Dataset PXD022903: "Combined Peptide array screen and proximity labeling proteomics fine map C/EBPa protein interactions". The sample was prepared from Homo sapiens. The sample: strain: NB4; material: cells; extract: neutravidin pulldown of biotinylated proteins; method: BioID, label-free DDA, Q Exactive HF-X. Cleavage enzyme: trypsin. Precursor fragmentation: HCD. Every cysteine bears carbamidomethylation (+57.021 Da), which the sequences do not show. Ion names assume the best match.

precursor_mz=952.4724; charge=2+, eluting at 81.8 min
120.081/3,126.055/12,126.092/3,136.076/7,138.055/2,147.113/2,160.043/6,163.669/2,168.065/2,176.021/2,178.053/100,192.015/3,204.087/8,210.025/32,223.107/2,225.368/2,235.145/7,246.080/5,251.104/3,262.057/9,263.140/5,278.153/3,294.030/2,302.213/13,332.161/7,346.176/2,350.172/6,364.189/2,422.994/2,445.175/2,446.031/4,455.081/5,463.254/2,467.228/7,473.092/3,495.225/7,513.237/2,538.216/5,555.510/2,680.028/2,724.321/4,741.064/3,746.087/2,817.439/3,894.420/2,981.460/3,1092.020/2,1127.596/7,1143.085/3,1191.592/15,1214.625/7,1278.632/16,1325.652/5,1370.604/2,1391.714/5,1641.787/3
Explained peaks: 147.113 (y1 +K), 538.216 (y4 +M[Oxidation]ED), 724.321 (y6 +SV), 894.420 (y8 +AV), 981.460 (y9 +S), 1191.592 (y11 +PL), 1278.632 (y12 +S), 1391.714 (y13 +I), 1641.787 (y15 +SY), 263.140 (b2 +YV), 350.172 (b3 +S), 513.237 (b4 +Y), 1127.596 (y11-CH4SO), 1214.625 (y12-CH4SO), 332.161 (b3-H2O), 495.225 (b4-H2O), 235.145 (a2), 346.176 (int SYI-H2O), 364.189 (int SYI), 463.254 (int VSYI), 136.076 (immonium Y)
Assignment: YVSYISPLSAVSVM[Oxidation]EDK [99%]
Mods: oxidation on M14 | Calculated mass: 1902.9285 Da | Error: +0.9 ppm | Intensity explained: 31% | Cleavages seen: 10 of 16 | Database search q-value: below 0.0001 | Protein's organism: Homo sapiens | Precursor neutral mass: 1902.930 Da